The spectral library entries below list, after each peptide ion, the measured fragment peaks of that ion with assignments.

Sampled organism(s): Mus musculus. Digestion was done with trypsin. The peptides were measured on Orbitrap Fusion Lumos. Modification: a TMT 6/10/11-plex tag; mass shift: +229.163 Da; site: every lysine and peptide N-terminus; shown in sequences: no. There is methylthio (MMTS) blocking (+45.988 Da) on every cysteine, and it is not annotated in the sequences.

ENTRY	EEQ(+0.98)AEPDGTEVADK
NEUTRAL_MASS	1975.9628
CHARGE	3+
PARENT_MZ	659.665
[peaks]
    102.055 | 10 immonium E
    110.071 | 10
    175.119 | 4
    178.323 | 15
    201.087 | 4 int. Q(+0.98)A
    213.087 | 14 int. PD
    230.170 | 24 tag ion
    231.098 | 3 int. TE
    270.108 | 13 int. PDG
    274.187 | 4
    325.151 | 4
    335.135 | 6
    353.146 | 21
    359.213 | 4 b1
    371.156 | 3 int. PDGT
    376.276 | 50 y1
    429.228 | 5
    429.730 | 7
    464.178 | 5
    482.188 | 6
    482.241 | 9
    488.255 | 6 b2
    489.360 | 5
    490.319 | 4
    491.302 | 39 y2
    500.199 | 4 int. PDGTE
    516.314 | 5
    546.762 | 4
    562.340 | 69 y3
    571.287 | 5
    575.287 | 10
    585.769 | 4
    595.847 | 4
    601.846 | 4
    605.346 | 4
    610.852 | 18
    617.298 | 22 b3
    619.857 | 5
    627.645 | 11
    628.809 | 4
    650.285 | 4
    650.827 | 5
    661.408 | 32 y4
    688.335 | 31 b4
    711.387 | 8
    714.852 | 5
    718.374 | 4
    719.390 | 5
    720.390 | 7
    723.859 | 9
    758.876 | 4
    759.378 | 9
    789.383 | 14 a5
    790.450 | 8 y5
    817.377 | 100 b5
    823.898 | 18
    857.447 | 4
    918.451 | 3
    1029.456 | 9 b7
    1033.479 | 4
    1086.477 | 6 b8
    1169.512 | 4 b9-H2O
    1170.518 | 4 b9-H2O isotope
    1317.571 | 4
Match confidence: 0.99

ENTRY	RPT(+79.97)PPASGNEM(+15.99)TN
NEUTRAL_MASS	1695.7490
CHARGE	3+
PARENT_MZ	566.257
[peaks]
    102.055 | 7 immonium E
    133.061 | 32 y1
    199.071 | 10
    213.087 | 6
    216.098 | 10 y2-H2O
    217.082 | 16 y2-NH3
    230.170 | 16 tag ion
    234.108 | 28 y2
    242.165 | 5 b2++
    247.197 | 26
    266.150 | 5 int. PPA
    277.085 | 7 int. EM(+15.99)
    283.684 | 100 b3-H3PO4++
    299.135 | 9
    319.188 | 23
    332.211 | 8 b4-H3PO4++
    332.673 | 11 b3++
    337.198 | 7
    344.249 | 70
    363.133 | 7 y3-H2O
    369.245 | 14
    386.271 | 98 b1
    451.246 | 5
    465.244 | 17 b6++
    483.324 | 5 b2
    488.283 | 5 b8-H3PO4++
    499.755 | 16 b7-H2O++
    506.262 | 5
    507.220 | 5
    508.759 | 6 b7++
    516.659 | 6
    524.246 | 22 int. PPASGN
    524.339 | 9
    525.167 | 6
    525.665 | 19
    528.265 | 10 b8-H2O++
    531.306 | 5
    534.671 | 11
    535.309 | 7
    537.271 | 14 b8++
    538.366 | 9
    545.303 | 23 b9-H3PO4++
    549.334 | 98
    554.309 | 8
    580.295 | 9
    585.286 | 5 b9-H2O++
    594.292 | 44 b9++
    595.827 | 12
    604.833 | 5
    609.825 | 27 b10-H3PO4++
    618.831 | 13
    625.293 | 13
    644.816 | 14
    649.807 | 5 b10-H2O++
    651.342 | 5
    653.288 | 28
    658.813 | 50 b10++
    660.349 | 7
    664.338 | 10 b3
    683.343 | 5 b11-H3PO4++
    700.332 | 5
    736.326 | 8
    787.107 | 5
    800.324 | 5
Match confidence: 0.99

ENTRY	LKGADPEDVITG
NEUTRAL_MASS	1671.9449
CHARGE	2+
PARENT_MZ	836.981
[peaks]
    177.087 | 3 y2
    178.323 | 5
    215.139 | 1 int. IT
    227.066 | 1
    227.103 | 1 int. PE
    230.170 | 5 tag ion
    241.082 | 2
    259.092 | 1
    342.130 | 2 int. DPE
    343.255 | 1 b1
    350.760 | 1
    414.789 | 2
    436.310 | 2
    441.198 | 2 int. PEDV
    471.801 | 2
    472.302 | 70
    571.353 | 2
    585.350 | 5 b7++
    593.863 | 1
    601.351 | 1 int. KGAD
    606.871 | 2
    633.858 | 2 b8-H2O++
    642.363 | 2
    642.863 | 100 b8++
    678.400 | 4
    692.398 | 29 b9++
    700.512 | 1 b2
    719.943 | 1
    734.942 | 2
    748.940 | 7 b10++
    785.470 | 2
    786.471 | 2
    788.481 | 2
    789.479 | 2
    790.459 | 1 b11-H2O++
    828.570 | 1 b4
    943.597 | 14 b5
    1127.591 | 2
    1284.718 | 7 b8
    1383.785 | 2 b9
Match confidence: 0.99